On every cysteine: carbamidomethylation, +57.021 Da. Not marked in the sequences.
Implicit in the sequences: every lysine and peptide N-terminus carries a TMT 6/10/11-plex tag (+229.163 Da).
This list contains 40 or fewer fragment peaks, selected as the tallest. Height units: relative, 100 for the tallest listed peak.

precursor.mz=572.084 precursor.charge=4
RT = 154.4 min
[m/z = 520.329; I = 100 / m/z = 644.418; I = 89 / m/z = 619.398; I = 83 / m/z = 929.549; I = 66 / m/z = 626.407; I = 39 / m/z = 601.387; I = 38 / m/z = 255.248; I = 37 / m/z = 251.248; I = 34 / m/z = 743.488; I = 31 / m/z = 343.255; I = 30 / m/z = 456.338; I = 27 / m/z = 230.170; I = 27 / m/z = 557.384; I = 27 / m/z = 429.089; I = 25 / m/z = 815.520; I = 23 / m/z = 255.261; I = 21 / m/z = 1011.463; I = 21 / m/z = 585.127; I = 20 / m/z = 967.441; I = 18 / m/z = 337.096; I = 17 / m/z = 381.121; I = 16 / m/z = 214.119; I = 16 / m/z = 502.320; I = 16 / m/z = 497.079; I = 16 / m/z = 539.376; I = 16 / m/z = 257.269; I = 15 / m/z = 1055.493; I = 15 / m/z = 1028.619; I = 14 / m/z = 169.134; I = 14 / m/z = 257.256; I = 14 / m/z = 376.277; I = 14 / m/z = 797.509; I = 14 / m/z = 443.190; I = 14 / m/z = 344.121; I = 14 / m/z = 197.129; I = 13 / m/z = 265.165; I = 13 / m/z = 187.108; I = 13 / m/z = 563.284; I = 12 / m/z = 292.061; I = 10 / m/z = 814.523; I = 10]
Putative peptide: LITSVADVVNNDPVVGSK [near certain, 99%]
Molecular formula: C95[13C]8H175N23[15N]2O32; Monoisotopic mass: 2284.3044 Da; Matched intensity: 71%; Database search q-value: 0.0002; From protein: Alpha-1,4 glucan phosphorylase (A0A3Q2CIL7); Observed mass: 2284.307 Da
Ion assignments: 520.33 y3 | 644.42 b4 | 619.40 y4 | 929.55 b7 | 626.41 b4-H2O | 601.39 y4-H2O | 743.49 b5 | 343.26 b1 | 456.34 b2 | 230.17 whole tag | 557.38 b3 | 815.52 y6 | 214.12 internal-VN | 502.32 y3-H2O | 539.38 b3-H2O | 1028.62 b8 | 169.13 internal-PV-CO | 376.28 y1 | 797.51 y6-H2O | 443.19 internal-VNND | 344.12 internal-NND | 197.13 internal-PV | 187.11 internal-SV | 814.52 b6

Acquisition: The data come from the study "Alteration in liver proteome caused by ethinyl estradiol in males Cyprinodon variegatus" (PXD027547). Sample species: Cyprinodon variegatus. Recorded for this sample: run type: fraction series; material: liver; sex: male; TMT mix: 5 ethinyl estradiol 100 ng/L pools and 5 solvent control (DMSO) pools; time: 7 days exposure. Digested with trypsin. The instrument used was LTQ Orbitrap Elite.